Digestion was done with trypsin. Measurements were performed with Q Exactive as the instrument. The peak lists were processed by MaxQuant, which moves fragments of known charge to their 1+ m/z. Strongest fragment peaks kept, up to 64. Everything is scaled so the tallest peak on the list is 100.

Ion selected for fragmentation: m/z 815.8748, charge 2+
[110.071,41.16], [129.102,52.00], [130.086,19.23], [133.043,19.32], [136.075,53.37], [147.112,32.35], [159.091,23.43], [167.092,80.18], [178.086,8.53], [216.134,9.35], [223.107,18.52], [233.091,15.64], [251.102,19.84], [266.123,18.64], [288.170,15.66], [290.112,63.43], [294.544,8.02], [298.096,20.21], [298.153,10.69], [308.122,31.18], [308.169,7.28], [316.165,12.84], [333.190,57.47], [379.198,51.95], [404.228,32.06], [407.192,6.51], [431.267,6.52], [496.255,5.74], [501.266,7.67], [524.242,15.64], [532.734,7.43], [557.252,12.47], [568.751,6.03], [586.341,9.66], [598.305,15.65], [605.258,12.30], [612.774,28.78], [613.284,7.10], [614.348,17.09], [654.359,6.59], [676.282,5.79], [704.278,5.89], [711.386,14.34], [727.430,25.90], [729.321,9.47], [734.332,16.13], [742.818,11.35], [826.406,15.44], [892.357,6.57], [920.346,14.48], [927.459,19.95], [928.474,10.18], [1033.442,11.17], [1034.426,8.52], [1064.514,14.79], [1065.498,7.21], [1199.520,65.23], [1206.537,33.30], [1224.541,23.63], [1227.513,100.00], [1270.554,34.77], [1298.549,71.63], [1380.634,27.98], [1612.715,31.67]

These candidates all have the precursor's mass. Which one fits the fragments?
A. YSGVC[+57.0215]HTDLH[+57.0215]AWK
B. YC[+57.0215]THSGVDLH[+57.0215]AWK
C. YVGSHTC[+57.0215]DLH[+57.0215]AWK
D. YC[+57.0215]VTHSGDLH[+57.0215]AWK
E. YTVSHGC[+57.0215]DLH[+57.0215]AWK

A - YSGVC[+57.0215]HTDLH[+57.0215]AWK. Count the b and y ions that match: 21 for A, 12 for B, 15 for C, 12 for D and 12 for E.

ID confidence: fairly high, 90%
Ions assigned: 1227.513 = b10, 1298.549 = b11, 1199.520 = a10, 290.112 = b3-18, 333.190 = y2, 136.075 = imm(Y), 129.102 = y1-18, 379.198 = a4, 110.071 = imm(H), 1270.554 = a11, 1206.537 = y9-18, 147.112 = y1, 404.228 = y3, 308.122 = b3, 612.774 = y9^2, 1380.634 = y11, 1224.541 = y9, 159.091 = imm(W), 298.096 = internal C[+57.0215]H, 927.459 = y7, 251.102 = b2, 133.043 = imm(C(cam)), 130.086 = y1-17, 266.123 = internal H[+57.0215]A, 223.107 = a2, 734.332 = y12^2, 598.305 = y4, 233.091 = b2-18, 524.242 = y8-17^2, 826.406 = y6, 1064.514 = y8, 920.346 = b8, 711.386 = y5, 316.165 = y2-17, 605.258 = b10-18^2, 742.818 = b12^2, 1033.442 = b9, 308.169 = internal LH[+57.0215], 892.357 = a8, 407.192 = b4, 704.278 = b6, 676.282 = a6